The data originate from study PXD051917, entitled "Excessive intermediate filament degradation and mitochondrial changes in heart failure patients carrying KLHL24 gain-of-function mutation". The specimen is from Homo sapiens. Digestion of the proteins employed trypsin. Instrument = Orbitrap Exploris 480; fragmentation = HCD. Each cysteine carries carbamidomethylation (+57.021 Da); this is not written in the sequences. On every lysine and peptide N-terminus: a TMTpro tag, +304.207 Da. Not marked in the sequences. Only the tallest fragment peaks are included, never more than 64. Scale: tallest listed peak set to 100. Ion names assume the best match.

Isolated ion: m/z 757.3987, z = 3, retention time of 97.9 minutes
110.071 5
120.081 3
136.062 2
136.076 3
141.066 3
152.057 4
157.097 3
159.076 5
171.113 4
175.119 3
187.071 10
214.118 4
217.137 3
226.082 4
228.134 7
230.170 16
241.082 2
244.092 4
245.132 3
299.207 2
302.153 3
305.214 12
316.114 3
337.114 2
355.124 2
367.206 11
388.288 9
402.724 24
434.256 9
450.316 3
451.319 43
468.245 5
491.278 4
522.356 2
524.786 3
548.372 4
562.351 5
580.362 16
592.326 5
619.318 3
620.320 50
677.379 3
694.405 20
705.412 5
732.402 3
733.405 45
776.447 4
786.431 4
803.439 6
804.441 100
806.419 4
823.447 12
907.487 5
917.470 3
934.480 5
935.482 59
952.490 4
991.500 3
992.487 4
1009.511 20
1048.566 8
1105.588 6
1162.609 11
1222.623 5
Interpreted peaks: internal GV = 157.10 | internal GE-CO = 159.08 | internal LG = 171.11 | internal GE = 187.07 | internal GGV = 214.12 | internal ML-CO = 217.14 | internal EN-H2O = 226.08 | internal LGG = 228.13 | internal EN = 244.09 | internal ML = 245.13 | internal MLG = 302.15 | intact tag = 305.21 | internal GEE = 316.11 | b1 = 434.26 | y1 = 451.32 | b2 = 491.28 | y2-H2O = 562.35 | y2 = 580.36 | a3 = 592.33 | b3 = 620.32 | y3-NH3 = 677.38 | y3 = 694.41 | a4 = 705.41 | b4 = 733.41 | a5 = 776.45 | b5-H2O = 786.43 | b5 = 804.44 | y4-NH3 = 806.42 | y4 = 823.45 | a6 = 907.49 | b6-H2O = 917.47 | y5-H2O = 934.48 | b6 = 935.48 | y5 = 952.49 | y6-H2O = 991.50 | y6-NH3 = 992.49 | y6 = 1009.51 | b7 = 1048.57 | b8 = 1105.59 | b9 = 1162.61 | y9 = 1222.62
Putative peptide: EGEIAMLGGVGEENEK (0.99)
Modifications: only the fixed ones | Chemical formula: C84[13C]14H162N20[15N]4O34S | Theoretical neutral mass: 2269.1757 Da | Share of listed intensity explained: 81% | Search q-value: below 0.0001 | Neutral mass: 2269.174 Da